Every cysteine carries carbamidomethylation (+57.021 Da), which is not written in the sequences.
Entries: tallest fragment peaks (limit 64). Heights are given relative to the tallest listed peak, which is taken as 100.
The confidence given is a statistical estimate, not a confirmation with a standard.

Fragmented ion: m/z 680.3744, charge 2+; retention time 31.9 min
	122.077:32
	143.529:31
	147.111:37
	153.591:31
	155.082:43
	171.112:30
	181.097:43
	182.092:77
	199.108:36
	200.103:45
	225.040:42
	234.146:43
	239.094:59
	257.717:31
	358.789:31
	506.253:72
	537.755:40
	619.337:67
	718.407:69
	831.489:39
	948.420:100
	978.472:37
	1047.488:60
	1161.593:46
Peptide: PTTTQLVISGQSK
Match confidence: 99%
Other possibilities: none close
Formula: C58H102N16O21
Theoretical neutral mass: 1358.7405 Da
Precursor error: -4.6 ppm
Intensity explained: 38%
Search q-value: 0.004
Species: Nitrospira moscoviensis
Order taken from the database: P1-T2, T3-Q5, S9-Q11
Peak identities:
	122.077:32 [unknown]
	143.529:31 [unknown]
	147.111:37 [y1]
	153.591:31 [unknown]
	155.082:43 [unknown]
	171.112:30 [a2]
	181.097:43 [b2-H2O]
	182.092:77 [unknown]
	199.108:36 [b2]
	200.103:45 [unknown]
	225.040:42 [unknown]
	234.146:43 [y2]
	239.094:59 [unknown]
	257.717:31 [unknown]
	358.789:31 [unknown]
	506.253:72 [y5]
	537.755:40 [unknown]
	619.337:67 [y6]
	718.407:69 [y7]
	831.489:39 [y8]
	948.420:100 [unknown]
	978.472:37 [unknown]
	1047.488:60 [unknown]
	1161.593:46 [unknown]

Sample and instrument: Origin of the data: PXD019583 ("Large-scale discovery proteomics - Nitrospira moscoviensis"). The biological source of the sample is Nitrospira moscoviensis. Recorded for this sample: run type: fraction series; strain: M-1; genome: NZ_CP011801.1; material: cells; medium: NOB mineral salts medium with nitrite; setting: membrane bioreactor, steady state; extract: soluble protein fraction, high pH reversed-phase fractionated; fraction: high pH fraction 8. Digested with trypsin. Analysis was carried out on Q Exactive.